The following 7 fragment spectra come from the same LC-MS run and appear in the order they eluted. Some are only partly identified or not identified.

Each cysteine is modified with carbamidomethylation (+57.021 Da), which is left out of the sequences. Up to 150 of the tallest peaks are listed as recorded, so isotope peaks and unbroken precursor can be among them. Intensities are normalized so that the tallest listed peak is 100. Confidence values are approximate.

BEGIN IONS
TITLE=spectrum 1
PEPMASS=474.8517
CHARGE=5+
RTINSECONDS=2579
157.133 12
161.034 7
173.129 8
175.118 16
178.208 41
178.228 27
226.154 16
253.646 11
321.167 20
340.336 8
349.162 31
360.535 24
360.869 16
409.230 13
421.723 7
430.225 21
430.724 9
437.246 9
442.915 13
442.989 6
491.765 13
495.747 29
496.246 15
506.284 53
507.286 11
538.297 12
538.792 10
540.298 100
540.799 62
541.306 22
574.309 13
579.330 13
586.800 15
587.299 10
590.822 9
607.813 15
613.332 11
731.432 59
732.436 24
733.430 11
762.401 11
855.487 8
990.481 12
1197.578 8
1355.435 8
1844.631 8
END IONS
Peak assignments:
175.118	y1
226.154	internal-PK
253.646	y4++
349.162	internal-PGGH
360.535	y10+++
360.869	y10+++ M+1
409.230	y3
491.765	y9++
495.747	b12++
496.246	b12++ M+1
506.284	y4
507.286	y4 M+1
540.298	y10++
540.799	y10++ M+1
574.309	internal-PGGHPK
586.800	b14-H2O++
587.299	b14-H2O++ M+1
590.822	y11++
731.432	y6
732.436	y6 M+1
990.481	b12
Peptide matches:
- MPGGPKPGGGPGLSTPGGHPKPPHR - fairly high, 90%

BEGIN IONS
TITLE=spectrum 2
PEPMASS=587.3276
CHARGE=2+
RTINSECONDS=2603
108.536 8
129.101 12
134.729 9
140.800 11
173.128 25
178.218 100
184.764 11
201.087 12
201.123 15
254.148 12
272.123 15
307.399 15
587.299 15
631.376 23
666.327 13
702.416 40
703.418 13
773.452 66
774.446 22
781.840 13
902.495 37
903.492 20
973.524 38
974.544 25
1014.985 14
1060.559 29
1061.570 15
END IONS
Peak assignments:
129.101	y1-H2O
173.128	a2
201.087	internal-AE
201.123	b2
254.148	b3-H2O
272.123	internal-AEA
631.376	y4
702.416	y5
703.418	y5 M+1
773.452	y6
902.495	y7
903.492	y7 M+1
973.524	y8
1060.559	y9
1061.570	y9 M+1
Peptide matches:
- LSAEAAEK(+114.04)LK - fairly high, 90%
- LSAEAAEKLK(+114.04) - very low, 10%
The site of the modification is ambiguous.

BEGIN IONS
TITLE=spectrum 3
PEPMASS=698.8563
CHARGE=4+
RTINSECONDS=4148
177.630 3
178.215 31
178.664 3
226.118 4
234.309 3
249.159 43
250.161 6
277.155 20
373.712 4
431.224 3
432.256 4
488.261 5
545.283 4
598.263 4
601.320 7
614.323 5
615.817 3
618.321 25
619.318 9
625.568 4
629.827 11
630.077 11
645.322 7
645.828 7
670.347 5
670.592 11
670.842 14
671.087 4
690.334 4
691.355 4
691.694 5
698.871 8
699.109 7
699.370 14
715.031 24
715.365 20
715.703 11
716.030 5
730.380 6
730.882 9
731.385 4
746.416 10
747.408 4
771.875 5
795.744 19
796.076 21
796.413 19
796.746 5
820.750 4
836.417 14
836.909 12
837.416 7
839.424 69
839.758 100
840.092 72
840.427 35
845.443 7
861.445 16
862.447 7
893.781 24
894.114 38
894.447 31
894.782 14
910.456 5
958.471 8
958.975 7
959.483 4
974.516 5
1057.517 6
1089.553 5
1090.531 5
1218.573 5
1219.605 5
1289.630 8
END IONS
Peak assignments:
249.159	a2
250.161	a2 M+1
277.155	b2
373.712	y7++
431.224	y8++
432.256	y4
545.283	y10++
601.320	b9-NH3++
618.321	y6
645.322	y12++
645.828	y12++ M+1
691.355	y19+++
691.694	y19+++ M+1
715.031	y20+++
715.365	y20+++ M+1
715.703	y20+++ M+2
730.380	y14++
730.882	y14++ M+1
731.385	y14++ M+2
746.416	y7
795.744	y21+++
796.076	y21+++ M+1
796.413	y21+++ M+2
796.746	y21+++ M+3
820.750	b21+++
836.417	y16++
839.424	y22+++
839.758	y22+++ M+1
840.092	y22+++ M+2
840.427	y22+++ M+3
861.445	y8
862.447	y8 M+1
893.781	y23+++
894.114	y23+++ M+1
894.447	y23+++ M+2
894.782	y23+++ M+3
958.471	y18++
958.975	y18++ M+1
959.483	y18++ M+2
974.516	b7
1089.553	y10
1289.630	y12
Peptide matches:
- LYMK(+114.04)ARPFPDGLAEDIDKGEVSAR - high, 99%

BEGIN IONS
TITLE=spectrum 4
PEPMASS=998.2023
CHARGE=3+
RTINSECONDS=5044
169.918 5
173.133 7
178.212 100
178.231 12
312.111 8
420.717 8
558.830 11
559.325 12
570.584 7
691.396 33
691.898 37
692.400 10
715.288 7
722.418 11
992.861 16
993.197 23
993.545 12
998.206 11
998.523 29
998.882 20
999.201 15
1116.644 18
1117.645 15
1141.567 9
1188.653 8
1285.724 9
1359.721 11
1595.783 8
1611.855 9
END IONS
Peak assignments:
558.830	y12++
691.396	y15++
691.898	y15++ M+1
692.400	y15++ M+2
722.418	y8
998.206	prec+++
1116.644	y12
1117.645	y12 M+1
1285.724	y24++
Peptide matches:
- QFFLQFHFKMEKPPAPPSLPAGPPGVK - low, 60%

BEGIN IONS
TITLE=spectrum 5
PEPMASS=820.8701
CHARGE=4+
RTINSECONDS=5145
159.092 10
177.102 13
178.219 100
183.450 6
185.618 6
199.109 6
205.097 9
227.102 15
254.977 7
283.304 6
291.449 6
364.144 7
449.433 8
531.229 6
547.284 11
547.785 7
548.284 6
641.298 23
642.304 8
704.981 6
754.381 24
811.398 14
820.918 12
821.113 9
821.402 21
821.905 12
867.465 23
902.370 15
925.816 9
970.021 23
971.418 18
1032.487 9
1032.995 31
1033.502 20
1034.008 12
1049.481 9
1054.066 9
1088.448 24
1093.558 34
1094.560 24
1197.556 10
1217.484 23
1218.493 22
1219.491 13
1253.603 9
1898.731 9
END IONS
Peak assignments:
159.092	immonium W
177.102	a2
199.109	internal-EP-CO
205.097	b2
227.102	internal-EP
547.284	y9++
547.785	y9++ M+1
548.284	y9++ M+2
641.298	y5
642.304	y5 M+1
754.381	y6
811.398	internal-PEK(+114.04)NLD
867.465	y7
902.370	b8
1032.487	y16++
1088.448	b9
1093.558	y9
1094.560	y9 M+1
1217.484	b10
1218.493	b10 M+1
1219.491	b10 M+2
1253.603	y10
Peptide matches:
- GFSEEHNTWEPEK(+114.04)NLDCPELISEFMK - fairly high, 90%

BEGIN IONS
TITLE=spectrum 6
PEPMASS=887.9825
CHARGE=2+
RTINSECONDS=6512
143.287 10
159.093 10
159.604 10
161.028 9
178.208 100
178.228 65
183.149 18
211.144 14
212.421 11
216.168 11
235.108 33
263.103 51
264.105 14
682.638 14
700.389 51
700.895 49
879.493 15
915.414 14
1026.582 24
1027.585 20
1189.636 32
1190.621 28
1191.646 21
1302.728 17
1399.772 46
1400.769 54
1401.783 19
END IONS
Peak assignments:
159.093	immonium W
183.149	internal-LP-CO
211.144	internal-LP
235.108	a2
263.103	b2
264.105	b2 M+1
700.389	y11++
700.895	y11++ M+1
879.493	y7
1026.582	y8
1027.585	y8 M+1
1189.636	y9
1302.728	y10
1399.772	y11
1400.769	y11 M+1
1401.783	y11 M+2
Peptide matches:
- DFLPLYFGWFLTKK - fairly high, 90%

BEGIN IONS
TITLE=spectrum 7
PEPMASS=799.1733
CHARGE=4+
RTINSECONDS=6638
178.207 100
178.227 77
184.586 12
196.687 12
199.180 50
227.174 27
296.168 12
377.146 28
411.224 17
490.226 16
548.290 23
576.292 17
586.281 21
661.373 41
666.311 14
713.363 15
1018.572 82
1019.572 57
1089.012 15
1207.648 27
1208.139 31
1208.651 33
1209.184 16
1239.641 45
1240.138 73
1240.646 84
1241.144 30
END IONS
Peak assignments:
199.180	a2
227.174	b2
377.146	internal-DNF
490.226	internal-LDNF
548.290	y4
586.281	b5-NH3
661.373	y5
1018.572	y8
1019.572	y8 M+1
1207.648	y21-CH4SO++
1208.139	y21-CH4SO++ M+1
1208.651	y21-CH4SO++ M+2
1239.641	y21++
1240.138	y21++ M+1
1240.646	y21++ M+2
1241.144	y21++ M+3
Peptide matches:
- LLDNFIPGWLNHGM(+15.99)HTTVLPFILIEMR - low, 60%

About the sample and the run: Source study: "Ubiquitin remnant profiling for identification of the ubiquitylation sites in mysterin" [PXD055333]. The sample was prepared from Homo sapiens. The sample: strain: HEK293T; material: cells; genotype: mysterin RING finger and RZ finger mutant (H4014N/H4509A) overexpression; extract: K-ε-GG ubiquitin remnant peptide enrichment. Proteins were cut into peptides with trypsin. Fragmentation was carried out by HCD, with Orbitrap Fusion Lumos as the instrument.